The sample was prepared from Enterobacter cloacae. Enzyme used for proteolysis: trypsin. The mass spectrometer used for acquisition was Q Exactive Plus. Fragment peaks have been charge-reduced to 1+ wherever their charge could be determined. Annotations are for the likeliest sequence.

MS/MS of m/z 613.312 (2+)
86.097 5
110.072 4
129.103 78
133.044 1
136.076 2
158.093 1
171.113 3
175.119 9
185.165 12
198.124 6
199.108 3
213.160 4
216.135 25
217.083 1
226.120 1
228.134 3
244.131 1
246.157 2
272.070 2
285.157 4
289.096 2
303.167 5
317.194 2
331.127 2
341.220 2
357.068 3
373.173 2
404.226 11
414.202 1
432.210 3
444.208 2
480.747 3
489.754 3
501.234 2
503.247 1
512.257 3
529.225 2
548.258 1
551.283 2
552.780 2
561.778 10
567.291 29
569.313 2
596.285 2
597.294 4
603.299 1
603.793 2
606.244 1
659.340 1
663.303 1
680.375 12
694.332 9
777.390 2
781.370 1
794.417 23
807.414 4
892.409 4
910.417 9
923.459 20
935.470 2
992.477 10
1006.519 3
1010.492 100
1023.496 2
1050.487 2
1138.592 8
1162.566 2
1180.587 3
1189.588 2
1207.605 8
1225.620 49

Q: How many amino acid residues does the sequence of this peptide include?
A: 11 residues long.

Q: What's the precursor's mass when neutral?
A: 1224.609 Da, i.e. (m/z − 1.00728) × 2.

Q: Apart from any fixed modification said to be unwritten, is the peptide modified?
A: Nope.

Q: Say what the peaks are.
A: y1 +R = 175.119 | y2 +A = 246.157 | y3 +A = 317.194 | y4 +S = 404.226 | y5 +Y = 567.291 | y6 +L = 680.375 | y7 +N = 794.417 | y8 +E = 923.459 | y9 +S = 1010.492 | y10 +K = 1138.592 | b2 +SK = 216.135 | b3 +S = 303.167 | b4 +E = 432.210 | b6 +NL = 659.340 | y1-17 = 158.093 | y7-17 = 777.390 | y9-18 = 992.477 | b2-18 = 198.124 | b2-17 = 199.108 | b3-18 = 285.157 | b4-18 = 414.202 | b5-17 = 529.225 | b8-17 = 892.409 | precursor = 1225.620 | int. SE = 217.083 | int. NL = 228.134 | int. SEN = 331.127 | int. SENL = 444.208 | imm. L/I = 86.097 | imm. Y = 136.076

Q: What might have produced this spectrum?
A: SKSENLYSAAR (0.99)